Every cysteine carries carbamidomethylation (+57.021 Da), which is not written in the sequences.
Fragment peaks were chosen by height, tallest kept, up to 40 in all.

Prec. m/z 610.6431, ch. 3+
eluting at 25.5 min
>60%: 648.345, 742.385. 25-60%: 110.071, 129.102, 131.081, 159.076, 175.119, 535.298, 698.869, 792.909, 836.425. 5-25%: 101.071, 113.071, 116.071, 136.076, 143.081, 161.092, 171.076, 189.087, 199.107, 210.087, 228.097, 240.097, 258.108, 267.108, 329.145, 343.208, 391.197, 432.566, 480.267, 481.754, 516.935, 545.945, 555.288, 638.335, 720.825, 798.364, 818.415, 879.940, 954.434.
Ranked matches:
1. ASSTSTPEPTRKPWER (almost certain, 99%)
Elemental formula: C78H124N24O27 | Calculated mass: 1828.9068 Da | Error: +0.4 ppm | Intensity explained: 63% | Protein: Protein enabled homolog (ENAH, Q8N8S7)
Peak labels: 648.345 y(10)^2+, 742.385 y(12)^2+, 836.425 y(14)^2+, 792.909 y(13)^2+, 159.076 b(2), 131.081 a(2), 175.119 y(1), 698.869 y(11)^2+, 535.298 y(8)^2+, 228.097 b(3)-18, 171.076 internal ST-18, 189.087 internal ST, 161.092 internal ST-28, 879.940 y(15)^2+, 329.145 b(4)-18, 199.107 internal TP
Probable co-eluting peptide: KFDPMGQQTCSAHPAR, charge 3, m/z 610.95; its peaks: 343.208 y(3), 391.197 b(3), 480.267 y(4), 638.335 y(6), 798.364 y(7)

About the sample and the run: Organism: Homo sapiens. Peptides were produced with trypsin as the protease. How were the ions fragmented? By HCD.